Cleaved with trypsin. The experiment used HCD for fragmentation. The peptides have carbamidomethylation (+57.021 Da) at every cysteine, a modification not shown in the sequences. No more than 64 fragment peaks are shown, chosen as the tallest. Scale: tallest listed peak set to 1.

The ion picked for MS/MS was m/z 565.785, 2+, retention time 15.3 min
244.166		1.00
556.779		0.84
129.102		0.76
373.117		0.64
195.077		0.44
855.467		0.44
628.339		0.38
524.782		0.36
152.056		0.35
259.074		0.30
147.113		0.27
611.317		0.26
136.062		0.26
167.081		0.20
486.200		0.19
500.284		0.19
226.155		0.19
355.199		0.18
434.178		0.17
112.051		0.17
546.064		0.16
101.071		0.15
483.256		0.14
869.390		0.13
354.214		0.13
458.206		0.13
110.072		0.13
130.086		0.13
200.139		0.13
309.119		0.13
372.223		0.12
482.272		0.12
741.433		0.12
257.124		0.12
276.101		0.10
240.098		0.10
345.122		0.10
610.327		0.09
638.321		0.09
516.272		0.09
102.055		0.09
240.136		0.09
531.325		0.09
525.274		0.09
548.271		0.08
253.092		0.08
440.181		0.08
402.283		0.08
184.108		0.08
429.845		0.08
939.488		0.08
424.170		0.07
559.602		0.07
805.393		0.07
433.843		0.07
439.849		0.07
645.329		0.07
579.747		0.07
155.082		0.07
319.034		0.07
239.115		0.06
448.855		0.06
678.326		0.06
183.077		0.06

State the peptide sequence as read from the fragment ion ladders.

Charge 2+ and m/z 565.785 put the neutral mass of the precursor at 1129.555 Da.

Series: y; read from: C-terminus; start: water plus a proton (19.018):
y1 147.113: +128.095 = K
y2 244.166: +97.053 = P
y3 372.223: +128.057 = Q
y4 500.284: +128.061 = Q
y5 628.339: +128.055 = Q
y6 741.433: +113.094 = L/I
y7 855.467: +114.034 = N
Intact peptide (MH+) less the final y ion: 275.10 = maybe M(+15.99) + Q; order not shown

Together the steps give {275.10}NLQQQPK, with each open stretch written as its mass. Read L as L or I.

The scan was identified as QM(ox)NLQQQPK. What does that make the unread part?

QM(ox) weighs 275.094, for the gap of 275.10.
Whole peptide: calculated 1129.555 Da, measured 1129.555.

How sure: confident, 99%
Explained peaks:
  147.113 y1
  244.166 y2
  372.223 y3
  500.284 y4
  628.339 y5
  741.433 y6
  855.467 y7
  276.101 b2
  129.102 y1-18
  130.086 y1-17
  226.155 y2-18
  354.214 y3-18
  355.199 y3-17
  482.272 y4-18
  483.256 y4-17
  611.317 y5-17
  259.074 b2-17
  373.117 b3-17
  486.200 b4-17
  869.390 b7-18
  101.071 a1
  556.779 precursor-18^2
  257.124 int. QQ